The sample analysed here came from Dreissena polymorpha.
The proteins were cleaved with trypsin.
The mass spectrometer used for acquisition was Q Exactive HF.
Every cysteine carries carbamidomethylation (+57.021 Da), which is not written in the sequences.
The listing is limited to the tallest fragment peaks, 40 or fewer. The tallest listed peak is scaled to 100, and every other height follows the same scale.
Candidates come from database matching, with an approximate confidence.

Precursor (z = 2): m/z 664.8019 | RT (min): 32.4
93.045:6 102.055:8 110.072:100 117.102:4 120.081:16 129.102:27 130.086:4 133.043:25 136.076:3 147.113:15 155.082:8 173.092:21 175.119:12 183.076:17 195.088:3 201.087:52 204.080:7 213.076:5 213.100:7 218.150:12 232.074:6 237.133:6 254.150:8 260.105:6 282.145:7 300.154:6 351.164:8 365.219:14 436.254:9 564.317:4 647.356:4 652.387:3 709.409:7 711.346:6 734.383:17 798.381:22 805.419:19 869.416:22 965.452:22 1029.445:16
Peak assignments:
- 201.087: b2
- 129.102: y1-H2O
- 133.043: immonium C(cam)
- 965.452: y9-CH4SO
- 869.416: y8
- 798.381: y7
- 173.092: a2
- 805.419: y8-CH4SO
- 734.383: y7-CH4SO
- 183.076: b2-H2O
- 120.081: immonium F
- 1029.445: y9
- 147.113: y1
- 365.219: y3
- 218.150: y2
- 436.254: y4
- 102.055: a1
- 282.145: b3-H2O
- 204.080: internal-CA-CO
- 260.105: internal-VC
- 711.346: y6
- 300.154: b3
- 232.074: internal-CA
- 130.086: y1-NH3
- 564.317: y5
Candidates:
1. EAVCASM(ox)QAFAK: 99%
PTMs: oxidation on M7
Theoretical neutral mass: 1327.5901 Da
Mass error: -0.6 ppm
Intensity explained: 67%
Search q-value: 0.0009
Organism: Dreissena polymorpha
Observed mass: 1327.589 Da
Order not shown by the fragments: E1-A2